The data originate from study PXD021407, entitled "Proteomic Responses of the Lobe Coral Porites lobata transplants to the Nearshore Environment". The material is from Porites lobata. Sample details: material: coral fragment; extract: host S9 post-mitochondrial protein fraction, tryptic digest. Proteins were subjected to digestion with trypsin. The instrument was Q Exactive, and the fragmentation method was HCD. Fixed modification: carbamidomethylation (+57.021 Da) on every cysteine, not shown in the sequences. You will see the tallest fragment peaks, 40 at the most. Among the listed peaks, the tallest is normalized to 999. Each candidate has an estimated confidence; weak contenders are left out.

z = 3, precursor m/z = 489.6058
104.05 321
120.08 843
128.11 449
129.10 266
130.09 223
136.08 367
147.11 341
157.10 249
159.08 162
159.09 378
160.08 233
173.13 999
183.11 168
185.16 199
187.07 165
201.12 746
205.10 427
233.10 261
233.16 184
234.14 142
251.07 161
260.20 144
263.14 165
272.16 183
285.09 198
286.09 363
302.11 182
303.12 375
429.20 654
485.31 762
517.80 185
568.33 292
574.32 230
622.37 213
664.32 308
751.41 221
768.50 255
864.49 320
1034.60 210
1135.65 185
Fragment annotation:
147.11,y1 +K
260.20,y2 +L
485.31,y4 +PQ
622.37,y5 +H
751.41,y6 +E
864.49,y7 +L
1034.60,y9 +GL
517.80,y9²⁺
1135.65,y10 +T
568.33,y10²⁺
201.12,b2 +VT
129.10,y1-H2O
130.09,y1-NH3
183.11,b2-H2O
173.13,a2
159.08,int. TG
205.10,int. TM-CO
233.10,int. TM
272.16,int. TGL
104.05,imm(M)
Call: VTMTGLLEHPQLK
Estimated probability: 99%
PTMs: none | Formula: C65H111N17O19S | Calculated monoisotopic mass: 1465.7963 Da | Explained intensity: 52% | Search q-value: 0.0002